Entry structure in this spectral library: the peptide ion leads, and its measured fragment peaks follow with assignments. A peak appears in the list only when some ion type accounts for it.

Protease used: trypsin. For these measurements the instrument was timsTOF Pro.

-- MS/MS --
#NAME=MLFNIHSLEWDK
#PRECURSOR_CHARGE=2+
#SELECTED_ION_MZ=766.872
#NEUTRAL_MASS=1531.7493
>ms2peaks
m/z:245.127 relInt:253 label:b2
m/z:392.193 relInt:265 label:b3
m/z:448.216 relInt:471 label:y3
m/z:488.228 relInt:129 label:b4-18
m/z:506.237 relInt:296 label:b4
m/z:636.311 relInt:127 label:b10^2
m/z:644.814 relInt:999 label:y10^2
m/z:701.340 relInt:141 label:y11^2
m/z:756.371 relInt:285 label:b6
m/z:758.365 relInt:239 label:precursor-17^2
m/z:777.367 relInt:422 label:y6
m/z:914.447 relInt:414 label:y7
m/z:1027.513 relInt:348 label:y8
m/z:1085.526 relInt:160 label:b9
m/z:1141.538 relInt:438 label:y9
Certainty: 0.99